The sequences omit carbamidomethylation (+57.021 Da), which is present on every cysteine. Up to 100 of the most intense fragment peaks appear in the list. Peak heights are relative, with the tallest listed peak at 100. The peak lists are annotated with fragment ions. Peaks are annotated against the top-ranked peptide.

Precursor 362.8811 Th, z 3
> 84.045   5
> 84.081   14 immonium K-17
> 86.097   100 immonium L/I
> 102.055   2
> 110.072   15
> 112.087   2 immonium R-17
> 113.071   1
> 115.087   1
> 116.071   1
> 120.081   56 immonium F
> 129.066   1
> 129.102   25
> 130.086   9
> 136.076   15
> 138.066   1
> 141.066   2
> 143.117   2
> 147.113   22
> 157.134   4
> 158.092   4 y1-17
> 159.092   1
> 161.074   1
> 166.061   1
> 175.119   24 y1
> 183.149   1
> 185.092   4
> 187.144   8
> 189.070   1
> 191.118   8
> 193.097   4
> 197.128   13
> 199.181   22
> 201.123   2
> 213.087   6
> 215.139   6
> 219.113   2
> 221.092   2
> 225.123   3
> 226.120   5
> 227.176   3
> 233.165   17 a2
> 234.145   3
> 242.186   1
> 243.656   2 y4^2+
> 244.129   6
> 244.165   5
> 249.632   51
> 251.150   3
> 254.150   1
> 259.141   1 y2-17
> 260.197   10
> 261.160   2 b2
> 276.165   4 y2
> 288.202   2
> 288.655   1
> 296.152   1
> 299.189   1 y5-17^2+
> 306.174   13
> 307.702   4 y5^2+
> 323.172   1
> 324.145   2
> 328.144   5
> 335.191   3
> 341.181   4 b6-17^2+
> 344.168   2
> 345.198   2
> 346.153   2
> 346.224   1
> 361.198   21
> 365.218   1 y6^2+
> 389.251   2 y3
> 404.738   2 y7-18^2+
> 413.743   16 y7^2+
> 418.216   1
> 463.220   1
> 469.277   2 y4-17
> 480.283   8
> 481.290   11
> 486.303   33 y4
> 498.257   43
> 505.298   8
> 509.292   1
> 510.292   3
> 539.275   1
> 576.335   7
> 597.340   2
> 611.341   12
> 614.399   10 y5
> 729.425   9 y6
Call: IFPDKPITR (99%)
Elemental formula: C51H83N13O13; Calculated mass: 1085.6233 Da; Matched intensity: 42%; Protein: Large ribosomal subunit protein uL16 (rplP, D8E054); Organism: Segatella baroniae

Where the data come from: Organism: Segatella baroniae B14. The sample: strain: B14; material: cells; medium: M2-B. Proteins were digested with trypsin. The instrument was Q Exactive HF, and the fragmentation method was HCD.